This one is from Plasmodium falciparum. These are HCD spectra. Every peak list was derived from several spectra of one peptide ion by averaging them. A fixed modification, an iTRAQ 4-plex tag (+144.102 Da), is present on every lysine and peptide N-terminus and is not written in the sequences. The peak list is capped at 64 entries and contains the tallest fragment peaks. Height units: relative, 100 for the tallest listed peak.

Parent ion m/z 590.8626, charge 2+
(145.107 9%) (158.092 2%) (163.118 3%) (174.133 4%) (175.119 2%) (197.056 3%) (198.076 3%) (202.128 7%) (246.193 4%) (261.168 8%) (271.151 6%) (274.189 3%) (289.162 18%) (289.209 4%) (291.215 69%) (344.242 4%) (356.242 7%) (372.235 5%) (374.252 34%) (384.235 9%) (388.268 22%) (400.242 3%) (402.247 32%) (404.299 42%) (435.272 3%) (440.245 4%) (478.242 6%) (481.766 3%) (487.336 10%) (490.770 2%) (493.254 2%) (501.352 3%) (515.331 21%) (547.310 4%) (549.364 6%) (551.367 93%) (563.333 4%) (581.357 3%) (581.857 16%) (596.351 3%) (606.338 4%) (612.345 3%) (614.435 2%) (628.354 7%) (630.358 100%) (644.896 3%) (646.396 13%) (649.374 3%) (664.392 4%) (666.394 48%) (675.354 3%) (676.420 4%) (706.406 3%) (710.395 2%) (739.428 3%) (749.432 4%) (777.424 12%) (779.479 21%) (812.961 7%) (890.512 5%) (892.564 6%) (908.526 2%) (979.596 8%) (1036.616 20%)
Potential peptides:
1. GSLLDFLK	0.99
Calculated mass: 1179.7107 Da
Share of listed intensity explained: 75%
Bond coverage: 7 of 7
Order not fixed by the main ion series: none
Matched peaks: 291.215 y1+, 404.299 y2+, 551.367 y3+, 666.394 y4+, 779.479 y5+, 892.564 y6+, 979.596 y7+, 289.162 b2+, 402.247 b3+, 515.331 b4+, 630.358 b5+, 777.424 b6+, 890.512 b7+, 274.189 y1-NH3+, 649.374 y4-NH3+, 271.151 b2-H2O+, 384.235 b3-H2O+, 612.345 b5-H2O+, 261.168 a2+, 374.252 a3+, 487.336 a4+, 749.432 a6+, 581.857 precursor-H2O++, 145.107 intact tag